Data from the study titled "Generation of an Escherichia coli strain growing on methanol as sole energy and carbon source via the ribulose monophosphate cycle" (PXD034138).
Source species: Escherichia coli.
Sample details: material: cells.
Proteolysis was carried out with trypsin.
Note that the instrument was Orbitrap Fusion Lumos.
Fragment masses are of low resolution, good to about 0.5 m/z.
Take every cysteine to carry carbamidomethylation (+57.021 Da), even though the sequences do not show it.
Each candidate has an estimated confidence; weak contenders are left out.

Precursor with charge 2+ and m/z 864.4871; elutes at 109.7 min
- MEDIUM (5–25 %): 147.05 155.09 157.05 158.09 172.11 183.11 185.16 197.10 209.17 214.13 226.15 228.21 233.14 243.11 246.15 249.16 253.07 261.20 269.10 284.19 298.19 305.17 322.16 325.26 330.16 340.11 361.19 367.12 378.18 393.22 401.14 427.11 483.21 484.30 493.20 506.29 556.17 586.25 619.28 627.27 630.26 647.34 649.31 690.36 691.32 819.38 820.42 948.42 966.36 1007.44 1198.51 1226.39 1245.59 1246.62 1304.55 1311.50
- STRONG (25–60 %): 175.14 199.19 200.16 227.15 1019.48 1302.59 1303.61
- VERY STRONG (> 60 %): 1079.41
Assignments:
175.14: y1 +R
322.16: y2 +F
393.22: y3 +A
506.29: y4 +I
619.28: y5 +L
690.36: y6 +A
819.38: y7 +E
948.42: y8 +E
1019.48: y9 +A
1245.59: y11 +PE
1302.59: y12 +G
227.15: b2 +LI
298.19: b3 +A
483.21: b5 +KG
157.05: y1-H2O
158.09: y1-NH3
305.17: y2-NH3
209.17: b2-H2O
199.19: a2
820.42: y7 M+1
1303.61: y12 M+1
Rank 1: LIAKGPEAEEALIAFR
Reliability: 99%
Modifications: none; Formula: C79H130N20O23; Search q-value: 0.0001; Organism: Escherichia coli; Residues the ladder does not order: P6-E7